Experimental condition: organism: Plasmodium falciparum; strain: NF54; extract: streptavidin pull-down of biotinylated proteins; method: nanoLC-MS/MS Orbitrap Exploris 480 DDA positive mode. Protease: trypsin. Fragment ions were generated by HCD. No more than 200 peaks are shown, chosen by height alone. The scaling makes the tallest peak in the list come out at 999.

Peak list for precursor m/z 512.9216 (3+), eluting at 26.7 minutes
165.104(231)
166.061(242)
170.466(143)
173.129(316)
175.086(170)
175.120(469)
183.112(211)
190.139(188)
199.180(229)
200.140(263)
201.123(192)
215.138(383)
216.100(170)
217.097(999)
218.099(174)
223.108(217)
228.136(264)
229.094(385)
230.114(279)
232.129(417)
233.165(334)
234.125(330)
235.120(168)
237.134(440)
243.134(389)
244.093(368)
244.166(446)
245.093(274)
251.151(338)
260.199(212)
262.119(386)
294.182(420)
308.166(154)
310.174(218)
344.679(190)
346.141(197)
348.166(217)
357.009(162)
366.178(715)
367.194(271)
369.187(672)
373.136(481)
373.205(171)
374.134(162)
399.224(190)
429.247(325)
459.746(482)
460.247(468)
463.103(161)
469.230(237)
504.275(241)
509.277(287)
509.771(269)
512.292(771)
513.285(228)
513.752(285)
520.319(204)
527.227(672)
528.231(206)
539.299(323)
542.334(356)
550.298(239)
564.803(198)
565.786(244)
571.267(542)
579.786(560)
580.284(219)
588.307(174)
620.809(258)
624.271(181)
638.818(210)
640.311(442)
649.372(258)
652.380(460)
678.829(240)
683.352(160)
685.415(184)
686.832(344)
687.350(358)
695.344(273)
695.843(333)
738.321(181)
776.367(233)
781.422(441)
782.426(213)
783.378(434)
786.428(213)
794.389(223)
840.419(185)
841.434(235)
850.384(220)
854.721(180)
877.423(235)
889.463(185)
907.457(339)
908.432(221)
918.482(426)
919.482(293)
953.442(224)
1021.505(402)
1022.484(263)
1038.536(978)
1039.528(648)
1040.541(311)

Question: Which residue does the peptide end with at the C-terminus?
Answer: That is asparagine (N).

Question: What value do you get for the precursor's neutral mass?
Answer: 1535.743 Da, i.e. (m/z − 1.00728) × 3.

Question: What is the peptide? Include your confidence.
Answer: FNEEVHELGLHVN - secure

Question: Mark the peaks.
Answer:
232.129  y2
234.125  a2
245.093  b2-NH3
262.119  b2
369.187  y3
374.134  b3-NH3
459.746  y8 2+
460.247  y8 2+ 13C
509.277  y9 2+
539.299  y5
564.803  y10-H2O 2+
652.380  y6
686.832  y12-NH3 2+
695.344  y12 2+
695.843  y12 2+ 13C
738.321  b6-H2O
781.422  y7
782.426  y7 13C
918.482  y8
919.482  y8 13C

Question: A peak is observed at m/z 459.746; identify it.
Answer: m/z 459.746 represents y8 2+, namely the last 8 residues (HELGLHVN), charge 2+.

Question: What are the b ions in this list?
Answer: b2.

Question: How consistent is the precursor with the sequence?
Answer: The mass error is +4.0 ppm, as the calculated m/z is 512.9196.